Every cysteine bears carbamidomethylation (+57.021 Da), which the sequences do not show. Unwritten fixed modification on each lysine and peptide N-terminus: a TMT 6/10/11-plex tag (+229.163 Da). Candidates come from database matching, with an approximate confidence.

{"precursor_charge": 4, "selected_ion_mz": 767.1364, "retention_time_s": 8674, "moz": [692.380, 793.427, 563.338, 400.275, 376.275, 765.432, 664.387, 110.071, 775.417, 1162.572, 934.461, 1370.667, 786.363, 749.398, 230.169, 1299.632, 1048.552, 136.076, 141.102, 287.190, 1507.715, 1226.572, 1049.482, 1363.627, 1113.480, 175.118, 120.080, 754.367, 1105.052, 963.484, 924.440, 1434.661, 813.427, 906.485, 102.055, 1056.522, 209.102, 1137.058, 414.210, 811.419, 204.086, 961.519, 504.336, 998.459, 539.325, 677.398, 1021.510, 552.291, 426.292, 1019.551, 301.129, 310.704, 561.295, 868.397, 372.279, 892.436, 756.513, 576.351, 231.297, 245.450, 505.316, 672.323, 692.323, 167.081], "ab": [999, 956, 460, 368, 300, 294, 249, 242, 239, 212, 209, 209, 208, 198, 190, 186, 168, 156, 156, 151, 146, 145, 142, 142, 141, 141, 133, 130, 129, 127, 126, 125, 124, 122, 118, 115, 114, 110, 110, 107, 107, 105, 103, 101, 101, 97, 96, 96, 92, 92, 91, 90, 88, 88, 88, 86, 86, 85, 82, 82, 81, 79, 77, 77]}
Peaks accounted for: 175.118: y1, 998.459: y8, 1113.480: y9, 1226.572: y10, 1363.627: y11, 1434.661: y12, 786.363: y13++, 924.440: y15++, 1137.058: y20++, 287.190: b1, 400.275: b2, 563.338: b3, 692.380: b4, 793.427: b5, 961.519: b7, 934.461: y8-CH4SO, 1049.482: y9-CH4SO, 1162.572: y10-CH4SO, 1299.632: y11-CH4SO, 1370.667: y12-CH4SO, 1507.715: y13-CH4SO, 754.367: y13-CH4SO++, 892.436: y15-CH4SO++, 1105.052: y20-CH4SO++, 775.417: b5-H2O, 372.279: a2, 664.387: a4, 765.432: a5, 209.102: int HA, 301.129: int YH, 414.210: int LYH, 102.055: Imm-E, 110.071: Imm-H, 120.080: Imm-F, 136.076: Imm-Y, 230.169: cleaved tag
Top candidate: GIYETPAGTVLYHAHLDIEAFTM(ox)DR
Estimated confidence: high
Molecular formula: C135[13C]4H210N33[15N]O42S
Calculated mass: 3064.5167 Da
Explained intensity: 71%
Backbone bonds with an ion: 14 of 24
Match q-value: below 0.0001
From protein: argininosuccinate synthase (ASS1, A0ABI7Y4R5)

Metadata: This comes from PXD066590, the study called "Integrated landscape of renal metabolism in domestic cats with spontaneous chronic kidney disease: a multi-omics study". The sample was taken from Felis catus. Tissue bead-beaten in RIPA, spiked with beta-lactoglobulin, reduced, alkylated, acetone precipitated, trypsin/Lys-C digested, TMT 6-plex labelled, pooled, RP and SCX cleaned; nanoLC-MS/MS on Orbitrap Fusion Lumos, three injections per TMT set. Sample details: material: kidney cortex. Digestion of the proteins employed trypsin. Instrument: Orbitrap Fusion Lumos.